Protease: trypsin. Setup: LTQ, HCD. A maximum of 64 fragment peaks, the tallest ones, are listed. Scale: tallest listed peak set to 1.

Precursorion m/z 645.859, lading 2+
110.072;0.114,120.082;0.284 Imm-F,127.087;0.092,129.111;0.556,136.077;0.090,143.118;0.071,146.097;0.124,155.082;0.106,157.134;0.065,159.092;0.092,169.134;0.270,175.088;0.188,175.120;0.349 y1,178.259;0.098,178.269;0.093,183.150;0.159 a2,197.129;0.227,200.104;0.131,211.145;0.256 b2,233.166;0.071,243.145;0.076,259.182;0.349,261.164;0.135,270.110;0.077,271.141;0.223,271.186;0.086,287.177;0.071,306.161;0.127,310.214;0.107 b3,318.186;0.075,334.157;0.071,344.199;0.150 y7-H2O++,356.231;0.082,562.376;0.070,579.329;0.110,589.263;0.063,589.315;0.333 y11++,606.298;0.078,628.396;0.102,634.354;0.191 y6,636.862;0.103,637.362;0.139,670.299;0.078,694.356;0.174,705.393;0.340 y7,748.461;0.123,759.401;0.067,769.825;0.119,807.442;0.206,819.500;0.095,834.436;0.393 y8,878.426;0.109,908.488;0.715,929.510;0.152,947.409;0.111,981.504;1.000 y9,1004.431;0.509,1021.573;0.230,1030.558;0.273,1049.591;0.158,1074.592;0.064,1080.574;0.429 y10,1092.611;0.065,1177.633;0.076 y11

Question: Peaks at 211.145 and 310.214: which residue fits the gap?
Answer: Peak-to-peak difference 99.069; matches valine (V), residue mass 99.068.

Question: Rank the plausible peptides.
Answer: LPVFEASTGITR 0.99

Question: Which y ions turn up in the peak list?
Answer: y1, y6, y7, y8, y9, y10 and y11.

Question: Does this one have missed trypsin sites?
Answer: Zero missed sites.

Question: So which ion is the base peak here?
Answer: The annotation at m/z 981.504 is y9, which stands for the last 9 residues (FEASTGITR), charge 1+.

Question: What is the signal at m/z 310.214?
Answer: The signal at m/z 310.214 is annotated b3: the first 3 residues (LPV), charge 1+.